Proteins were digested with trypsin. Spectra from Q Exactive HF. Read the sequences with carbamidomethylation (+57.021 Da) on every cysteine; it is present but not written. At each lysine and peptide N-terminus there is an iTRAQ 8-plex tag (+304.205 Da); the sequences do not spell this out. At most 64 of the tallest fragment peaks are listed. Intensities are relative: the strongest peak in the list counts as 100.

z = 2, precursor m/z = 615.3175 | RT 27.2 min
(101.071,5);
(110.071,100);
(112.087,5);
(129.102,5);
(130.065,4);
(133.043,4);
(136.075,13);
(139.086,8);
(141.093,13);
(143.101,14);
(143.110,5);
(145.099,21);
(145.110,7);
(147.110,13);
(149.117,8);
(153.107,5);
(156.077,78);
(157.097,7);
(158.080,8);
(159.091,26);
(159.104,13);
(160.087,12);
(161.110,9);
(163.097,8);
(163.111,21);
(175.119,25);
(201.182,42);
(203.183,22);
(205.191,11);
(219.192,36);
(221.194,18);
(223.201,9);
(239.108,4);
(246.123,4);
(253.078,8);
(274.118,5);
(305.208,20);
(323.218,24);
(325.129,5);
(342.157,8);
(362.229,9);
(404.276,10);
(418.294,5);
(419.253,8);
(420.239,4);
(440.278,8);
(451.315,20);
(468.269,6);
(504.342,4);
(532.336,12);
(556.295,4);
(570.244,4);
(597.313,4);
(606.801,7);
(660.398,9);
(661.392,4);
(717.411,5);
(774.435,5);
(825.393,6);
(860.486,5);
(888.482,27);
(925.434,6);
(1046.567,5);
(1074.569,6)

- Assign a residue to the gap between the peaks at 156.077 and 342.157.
  The step is 186.080; tryptophan (W) has residue mass 186.079 and matches it.

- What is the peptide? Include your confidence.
  GGLQGGNWH
Estimated confidence: high

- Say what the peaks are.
  imm. H: 110.071
y1: 156.077
b7: 888.482
imm. W: 159.091
b3: 532.336
b4: 660.398
b1: 362.229
y2: 342.157
b2: 419.253
prec-NH3^2: 606.801
b8: 1074.569
imm. Q: 101.071
b5: 717.411
a8: 1046.567
a7: 860.486
b6: 774.435
a3: 504.342
y5: 570.244

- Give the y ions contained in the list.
  y1, y2 and y5.

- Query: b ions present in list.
  b1, b2, b3, b4, b5, b6, b7 and b8.

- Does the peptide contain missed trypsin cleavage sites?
  No missed cleavages.

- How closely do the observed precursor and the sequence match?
  m/z (calc) = 615.3201; error = -4.2 ppm.